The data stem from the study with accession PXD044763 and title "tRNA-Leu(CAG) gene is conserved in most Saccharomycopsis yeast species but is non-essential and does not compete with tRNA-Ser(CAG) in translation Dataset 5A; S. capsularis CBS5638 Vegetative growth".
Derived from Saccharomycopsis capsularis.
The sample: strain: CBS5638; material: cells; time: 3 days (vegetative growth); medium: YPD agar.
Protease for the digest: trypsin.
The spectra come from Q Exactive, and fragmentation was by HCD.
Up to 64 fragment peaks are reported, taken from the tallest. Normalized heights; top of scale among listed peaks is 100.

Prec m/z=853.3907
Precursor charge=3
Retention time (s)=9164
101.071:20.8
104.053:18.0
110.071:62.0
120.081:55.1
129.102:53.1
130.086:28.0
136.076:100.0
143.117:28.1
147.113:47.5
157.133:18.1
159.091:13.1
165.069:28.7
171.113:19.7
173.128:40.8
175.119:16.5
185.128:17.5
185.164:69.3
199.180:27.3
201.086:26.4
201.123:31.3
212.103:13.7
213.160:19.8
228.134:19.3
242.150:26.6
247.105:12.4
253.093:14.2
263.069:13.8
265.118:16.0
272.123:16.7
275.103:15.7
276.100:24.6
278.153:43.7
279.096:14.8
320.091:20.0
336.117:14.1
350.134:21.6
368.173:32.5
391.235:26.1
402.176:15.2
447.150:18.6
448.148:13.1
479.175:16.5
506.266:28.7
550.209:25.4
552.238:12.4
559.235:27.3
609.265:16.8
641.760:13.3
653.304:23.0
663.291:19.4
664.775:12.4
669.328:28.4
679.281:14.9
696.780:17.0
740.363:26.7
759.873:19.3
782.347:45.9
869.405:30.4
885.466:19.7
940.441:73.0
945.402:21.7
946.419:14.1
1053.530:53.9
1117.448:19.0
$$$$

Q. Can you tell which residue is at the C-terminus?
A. The residue is lysine (K).

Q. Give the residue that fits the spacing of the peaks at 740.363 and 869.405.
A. That is a gap of 129.042, so it matches glutamate (E) (residue mass 129.043).

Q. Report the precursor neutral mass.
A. 2557.150 Da, from (m/z − 1.00728) × 3.

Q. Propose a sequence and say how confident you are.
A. MVHN(+0.98)GIEYGDM(+15.99)QLIAEAYDIMK - 0.95

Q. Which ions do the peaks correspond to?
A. 136.076 [Y immonium]; 940.441 [y_8]; 110.071 [H immonium]; 1053.530 [y_9]; 129.102 [y_1-H2O]; 147.113 [y_1]; 782.347 [b_7]; 278.153 [y_2]; 368.173 [b_3]; 869.405 [y_7]; 506.266 [y_4]; 669.328 [y_5]; 143.117 [GI-CO internal]; 130.086 [y_1-NH3]; 559.235 [b_10^2+]; 740.363 [y_6]; 242.150 [QL internal]; 201.086 [AE internal]; 391.235 [y_3]; 276.100 [M(+15.99)Q internal]; 653.304 [b_6]; 945.402 [b_8]; 350.134 [EYG internal]; 101.071 [Q immonium]; 320.091 [GDM(+15.99) internal]; 171.113 [GI internal]; 1117.448 [b_10]; 157.133 [IA-CO internal]; 104.053 [M immonium]; 185.128 [IA internal]; 696.780 [b_12^2+]; 272.123 [AEA internal]; 479.175 [EAYD internal]; 279.096 [YD internal]; 253.093 [HN(+0.98) internal]; 336.117 [YGD internal]; 263.069 [DM(+15.99) internal]; 448.148 [GDM(+15.99)Q internal]

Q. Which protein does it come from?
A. 6-phosphogluconate dehydrogenase, decarboxylating (DASC09_037920, A0AAV5QPG0, Saccharomycopsis crataegensis), residues 186 to 207.

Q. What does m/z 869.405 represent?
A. At m/z 869.405 the ion is y_7, which denotes the last 7 residues (EAYDIMK), charge 1+.

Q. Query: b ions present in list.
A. b3, b6, b7, b8, b10 and b12.